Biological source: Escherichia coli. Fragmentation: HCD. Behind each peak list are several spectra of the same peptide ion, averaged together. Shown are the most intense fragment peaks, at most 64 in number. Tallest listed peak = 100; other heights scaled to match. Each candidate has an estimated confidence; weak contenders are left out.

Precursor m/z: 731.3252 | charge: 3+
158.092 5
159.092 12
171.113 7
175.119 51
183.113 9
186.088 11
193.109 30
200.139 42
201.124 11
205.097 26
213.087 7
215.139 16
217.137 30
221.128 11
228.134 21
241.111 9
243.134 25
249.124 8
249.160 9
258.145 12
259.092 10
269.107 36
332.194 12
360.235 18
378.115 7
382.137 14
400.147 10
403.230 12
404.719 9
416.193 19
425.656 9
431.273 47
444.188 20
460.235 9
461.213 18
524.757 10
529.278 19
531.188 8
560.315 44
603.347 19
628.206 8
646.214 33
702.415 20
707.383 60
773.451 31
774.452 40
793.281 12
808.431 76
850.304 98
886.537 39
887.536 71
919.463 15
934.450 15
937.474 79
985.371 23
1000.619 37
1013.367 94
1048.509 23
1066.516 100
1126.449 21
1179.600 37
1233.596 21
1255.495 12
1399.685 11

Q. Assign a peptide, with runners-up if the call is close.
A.
- HMMMDFGYLEETFEAGKR | near certain

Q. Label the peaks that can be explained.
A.
* 175.119 = y1
* 360.235 = y3
* 431.273 = y4
* 560.315 = y5
* 707.383 = y6
* 808.431 = y7
* 404.719 = y7^2
* 937.474 = y8
* 1066.516 = y9
* 1179.600 = y10
* 1399.685 = y12
* 269.107 = b2
* 400.147 = b3
* 531.188 = b4
* 646.214 = b5
* 793.281 = b6
* 850.304 = b7
* 425.656 = b7^2
* 1013.367 = b8
* 1126.449 = b9
* 1255.495 = b10
* 158.092 = y1-17
* 919.463 = y8-18
* 460.235 = y8-18^2
* 1048.509 = y9-18
* 524.757 = y9-18^2
* 382.137 = b3-18
* 628.206 = b5-18
* 241.111 = a2
* 985.371 = a8
* 205.097 = internal FG
* 215.139 = internal LE-28
* 221.128 = internal TF-28
* 243.134 = internal LE
* 249.124 = internal TF
* 259.092 = internal EE
* 378.115 = internal MMD